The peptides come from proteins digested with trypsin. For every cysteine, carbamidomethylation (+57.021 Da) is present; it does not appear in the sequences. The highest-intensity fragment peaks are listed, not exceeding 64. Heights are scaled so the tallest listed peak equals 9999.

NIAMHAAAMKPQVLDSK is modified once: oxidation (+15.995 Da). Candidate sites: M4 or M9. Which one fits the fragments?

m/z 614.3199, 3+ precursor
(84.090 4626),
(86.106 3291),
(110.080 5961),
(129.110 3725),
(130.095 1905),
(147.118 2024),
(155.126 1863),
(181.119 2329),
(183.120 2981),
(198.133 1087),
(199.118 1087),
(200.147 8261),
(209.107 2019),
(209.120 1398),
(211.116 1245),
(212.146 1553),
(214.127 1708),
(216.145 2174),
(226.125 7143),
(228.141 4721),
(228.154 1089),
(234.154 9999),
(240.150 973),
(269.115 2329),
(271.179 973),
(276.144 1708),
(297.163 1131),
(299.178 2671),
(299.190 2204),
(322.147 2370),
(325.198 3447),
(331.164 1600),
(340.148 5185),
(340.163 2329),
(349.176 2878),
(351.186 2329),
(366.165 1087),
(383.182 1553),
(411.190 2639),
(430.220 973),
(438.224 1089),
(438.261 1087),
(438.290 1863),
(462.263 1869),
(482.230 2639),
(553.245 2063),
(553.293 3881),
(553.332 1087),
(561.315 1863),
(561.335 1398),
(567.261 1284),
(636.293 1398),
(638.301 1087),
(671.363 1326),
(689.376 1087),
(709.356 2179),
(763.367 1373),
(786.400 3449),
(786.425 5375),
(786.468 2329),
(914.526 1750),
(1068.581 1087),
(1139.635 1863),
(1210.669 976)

Result: site M9, NIAMHAAAM[Oxidation]KPQVLDSK. b5 at 567.261, b6 at 638.301 and b7 at 709.356 will fit M9 but will not fit M4.

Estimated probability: 98%
Fragment matches: 271.179 is a3 | 331.164 is y3-H2O | 349.176 is y3 | 430.220 is b4 | 462.263 is y4 | 561.315 is y5 | 567.261 is b5 | 638.301 is b6 | 671.363 is y6-H2O | 689.376 is y6 | 709.356 is b7 | 763.367 is b8-NH3 | 786.425 is y7 | 914.526 is y8 | 1139.635 is y11-CH4SO | 1210.669 is y12-CH4SO